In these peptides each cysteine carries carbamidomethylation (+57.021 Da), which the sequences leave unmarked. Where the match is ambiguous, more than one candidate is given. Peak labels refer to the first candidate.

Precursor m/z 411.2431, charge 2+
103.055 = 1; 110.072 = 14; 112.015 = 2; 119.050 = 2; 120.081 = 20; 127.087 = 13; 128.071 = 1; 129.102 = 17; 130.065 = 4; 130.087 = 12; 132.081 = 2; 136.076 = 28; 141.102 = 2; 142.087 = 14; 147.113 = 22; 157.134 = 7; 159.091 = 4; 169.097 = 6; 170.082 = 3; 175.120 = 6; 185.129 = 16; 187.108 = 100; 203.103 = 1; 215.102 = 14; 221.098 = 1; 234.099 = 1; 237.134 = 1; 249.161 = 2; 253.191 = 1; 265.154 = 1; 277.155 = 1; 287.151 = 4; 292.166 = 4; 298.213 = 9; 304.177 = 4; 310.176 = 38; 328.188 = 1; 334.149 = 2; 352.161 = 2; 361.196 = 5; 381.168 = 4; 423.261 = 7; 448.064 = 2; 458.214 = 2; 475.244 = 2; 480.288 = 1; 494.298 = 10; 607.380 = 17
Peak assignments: 147.113 [y1 +K]; 310.176 [y2 +Y]; 423.261 [y3 +I]; 494.298 [y4 +A]; 607.380 [y5 +L]; 215.102 [b2 +DV]; 328.188 [b3 +L]; 129.102 [y1-H2O]; 130.087 [y1-NH3]; 292.166 [y2-H2O]; 187.108 [a2]; 157.134 [int(LA-CO)]; 185.129 [int(LA)]; 249.161 [int(IY-CO)]; 277.155 [int(IY)]; 298.213 [int(LAI)]; 136.076 [imm. Y]
ID: DVLAIYK
P(correct): 99%
Other candidates: n/a
PTMs: none
Calculated monoisotopic mass: 820.4695 Da
Share of listed intensity explained: 71%
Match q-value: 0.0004
Observed mass: 820.472 Da
Order not shown by the fragments: D1-V2

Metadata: Conditions of this sample: organism: Treponema pedis; material: cell pellet. The digestion used trypsin. Run on Q Exactive.